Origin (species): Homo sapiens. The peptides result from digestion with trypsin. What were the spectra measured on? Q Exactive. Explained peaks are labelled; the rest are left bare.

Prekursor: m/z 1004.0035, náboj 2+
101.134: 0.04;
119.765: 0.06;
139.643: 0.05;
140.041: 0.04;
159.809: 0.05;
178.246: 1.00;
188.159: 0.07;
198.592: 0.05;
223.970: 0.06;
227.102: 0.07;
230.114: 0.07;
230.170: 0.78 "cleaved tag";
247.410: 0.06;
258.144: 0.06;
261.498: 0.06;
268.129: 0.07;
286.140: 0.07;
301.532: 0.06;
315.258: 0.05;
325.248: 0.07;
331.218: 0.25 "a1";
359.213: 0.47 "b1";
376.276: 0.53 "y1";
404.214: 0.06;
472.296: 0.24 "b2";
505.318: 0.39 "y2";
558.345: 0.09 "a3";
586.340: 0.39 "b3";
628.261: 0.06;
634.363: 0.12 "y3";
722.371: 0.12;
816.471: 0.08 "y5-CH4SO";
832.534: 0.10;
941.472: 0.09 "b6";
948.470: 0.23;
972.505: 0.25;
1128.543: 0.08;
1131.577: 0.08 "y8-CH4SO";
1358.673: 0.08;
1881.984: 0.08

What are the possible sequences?
[TMT6plex]-ELNPEEGEM[Oxidation]VEEK[TMT6plex] [99%]

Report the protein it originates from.
Microtubule-actin cross-linking factor 1, isoforms 6/7 (MACF1, O94854), residues 1976 to 1988.

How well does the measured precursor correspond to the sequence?
The m/z calculates to 1004.0033, so the error is +0.2 ppm.

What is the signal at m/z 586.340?
The peak at m/z 586.340 is the ion b3, which here means the first 3 residues (ELN), charge 1+.